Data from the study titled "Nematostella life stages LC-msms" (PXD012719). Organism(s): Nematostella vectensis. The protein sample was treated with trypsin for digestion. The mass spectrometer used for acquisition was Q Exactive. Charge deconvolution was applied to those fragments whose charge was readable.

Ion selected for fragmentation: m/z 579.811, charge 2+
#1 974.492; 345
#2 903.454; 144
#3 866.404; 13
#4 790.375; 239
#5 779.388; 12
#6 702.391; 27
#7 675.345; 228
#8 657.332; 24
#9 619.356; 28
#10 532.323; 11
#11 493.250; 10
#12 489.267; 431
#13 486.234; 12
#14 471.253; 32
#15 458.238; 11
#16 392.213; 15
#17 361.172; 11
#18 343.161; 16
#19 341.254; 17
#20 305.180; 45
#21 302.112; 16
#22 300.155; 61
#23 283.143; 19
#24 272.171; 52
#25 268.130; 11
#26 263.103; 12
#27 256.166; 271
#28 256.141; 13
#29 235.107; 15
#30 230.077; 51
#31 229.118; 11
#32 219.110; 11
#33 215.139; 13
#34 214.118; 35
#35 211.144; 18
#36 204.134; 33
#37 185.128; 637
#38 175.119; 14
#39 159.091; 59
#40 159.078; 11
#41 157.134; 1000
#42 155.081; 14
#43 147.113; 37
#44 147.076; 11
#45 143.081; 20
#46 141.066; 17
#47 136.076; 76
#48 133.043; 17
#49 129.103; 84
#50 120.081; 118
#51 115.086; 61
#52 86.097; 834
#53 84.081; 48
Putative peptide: AIALDWPSTGK
Reliability: 99%
Modifications: none
Formula: C53H83N13O16
Monoisotopic mass: 1157.6081 Da
Share of listed intensity explained: 87%
Bond coverage: 9 of 10
From protein: alpha-L-fucosidase (NEMVEDRAFT_v1g158453, A7RGT0)
Residues: 386-396
Species: Nematostella vectensis
Order not shown by the fragments: A1-I2
Annotation:
147.113 → y1
204.134 → y2
305.180 → y3
392.213 → y4
489.267 → y5
675.345 → y6
790.375 → y7
903.454 → y8
974.492 → y9
185.128 → b2
256.166 → b3
129.103 → y1-H2O
471.253 → y5-H2O
657.332 → y6-H2O
157.134 → a2
141.066 → int. TG-H2O
159.078 → int. TG
229.118 → int. LD
300.155 → int. ALD
302.112 → int. DW
343.161 → int. PSTG
486.234 → int. ALDW
84.081 → immonium K-NH3
86.097 → immonium L/I
159.091 → immonium W